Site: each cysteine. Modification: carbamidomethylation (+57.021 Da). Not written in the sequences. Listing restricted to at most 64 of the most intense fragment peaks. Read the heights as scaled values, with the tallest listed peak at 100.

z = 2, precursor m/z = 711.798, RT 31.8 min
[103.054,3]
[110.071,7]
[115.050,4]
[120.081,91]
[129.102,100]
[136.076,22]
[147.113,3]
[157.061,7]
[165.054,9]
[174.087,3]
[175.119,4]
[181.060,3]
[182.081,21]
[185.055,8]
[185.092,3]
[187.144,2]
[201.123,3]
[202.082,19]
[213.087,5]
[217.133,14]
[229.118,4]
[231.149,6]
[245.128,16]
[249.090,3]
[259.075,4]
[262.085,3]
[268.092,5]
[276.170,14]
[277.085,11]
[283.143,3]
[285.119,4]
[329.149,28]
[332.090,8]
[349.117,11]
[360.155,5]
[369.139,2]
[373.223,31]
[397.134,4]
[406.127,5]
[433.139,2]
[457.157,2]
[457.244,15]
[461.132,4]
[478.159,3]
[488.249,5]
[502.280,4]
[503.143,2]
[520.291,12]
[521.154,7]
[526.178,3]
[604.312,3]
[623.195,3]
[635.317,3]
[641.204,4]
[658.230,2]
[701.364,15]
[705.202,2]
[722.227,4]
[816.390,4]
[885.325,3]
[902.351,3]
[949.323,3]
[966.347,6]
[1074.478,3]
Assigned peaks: 182.08 y1 +Y, 329.15 y2 +F, 457.24 y3 +K, 604.31 y4 +F, 701.36 y5 +P, 816.39 y6 +D, 1074.48 y8 +EE, 202.08 b2 +SN, 349.12 b3 +M(+15.99), 478.16 b4 +E, 722.23 b6 +ED, 966.35 b8 +PF, 185.06 b2-NH3, 285.12 b3-CH4SO, 332.09 b3-NH3, 461.13 b4-NH3, 658.23 b6-CH4SO, 705.20 b6-NH3, 902.35 b8-CH4SO, 949.32 b8-NH3, 174.09 a2, 185.09 internal DP-CO, 213.09 internal DP, 217.13 internal PF-CO, 245.13 internal PF, 249.09 internal M(+15.99)E-CO, 259.08 internal M(+15.99)E-H2O, 262.09 internal NM(+15.99), 276.17 internal FK, 277.09 internal M(+15.99)E, 360.16 internal DPF, 373.22 internal PFK, 406.13 internal M(+15.99)EE, 488.25 internal DPFK, 520.29 internal PFKF, 521.15 internal M(+15.99)EED, 120.08 imm F, 136.08 imm Y
Match: SNM(+15.99)EEDPFKFY
Reliability: 0.99
Modified residues: oxidation on M3 | Monoisotopic mass: 1421.5809 Da | Explained intensity: 68% | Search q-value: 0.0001 | Protein: GTP cyclohydrolase 1 type 2 homolog (Cthe_0892, A3DDU7) | Residues: 358-368

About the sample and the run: Recorded for this sample: organism: SEM1b microbial consortium (Ruminiclostridium thermocellum, Coprothermobacter proteolyticus, Methanothermobacter thermautotrophicus and others); material: cells from culture; medium: spruce cellulose medium; time: 13 h. Proteolytic enzyme: trypsin. Acquisition details: instrument Q Exactive, fragmentation HCD.